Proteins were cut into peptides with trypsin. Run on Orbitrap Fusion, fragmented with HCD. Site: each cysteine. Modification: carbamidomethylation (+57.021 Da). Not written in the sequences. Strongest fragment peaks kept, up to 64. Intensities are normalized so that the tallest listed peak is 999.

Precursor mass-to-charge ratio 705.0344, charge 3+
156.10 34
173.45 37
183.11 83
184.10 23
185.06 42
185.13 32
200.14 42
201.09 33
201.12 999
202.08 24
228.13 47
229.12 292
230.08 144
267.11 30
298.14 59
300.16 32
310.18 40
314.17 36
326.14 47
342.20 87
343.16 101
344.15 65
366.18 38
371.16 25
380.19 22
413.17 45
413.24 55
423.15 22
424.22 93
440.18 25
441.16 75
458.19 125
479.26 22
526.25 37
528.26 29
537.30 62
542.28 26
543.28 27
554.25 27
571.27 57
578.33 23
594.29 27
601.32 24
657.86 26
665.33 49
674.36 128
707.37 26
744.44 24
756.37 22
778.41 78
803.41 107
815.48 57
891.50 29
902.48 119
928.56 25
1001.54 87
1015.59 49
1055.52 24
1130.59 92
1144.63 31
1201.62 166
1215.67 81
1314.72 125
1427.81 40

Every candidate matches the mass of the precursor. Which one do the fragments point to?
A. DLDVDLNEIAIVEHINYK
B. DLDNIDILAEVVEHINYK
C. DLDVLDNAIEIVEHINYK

Best fit: B

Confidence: firm, 99%
Peaks accounted for:
int LA 185.13
int NI-CO 200.14
int AE 201.09
a2 201.12
int DN-CO 202.08
int NI 228.13
b2 229.12
int DN 230.08
int EH 267.11
int AEV 300.16
y2 310.18
int LAE 314.17
b3-H2O 326.14
int IDI 342.20
b3 344.15
int VEH 366.18
int EHI 380.19
int DILA 413.24
y3 424.22
b4-H2O 440.18
b4-NH3 441.16
b4 458.19
int VEHI 479.26
y4 537.30
a5 543.28
b5-NH3 554.25
b5 571.27
y10(2+) 601.32
y11(2+) 657.86
y5 674.36
y6 803.41
y7 902.48
y8 1001.54
y9 1130.59
y10 1201.62
y11 1314.72
Likely also present: DLNGDAVLVAESIAAQIEKR (3+, m/z 704.72): b3 343.16, y6 744.44, y7 815.48, y8 928.56, y9 1015.59, y10 1144.63, y11 1215.67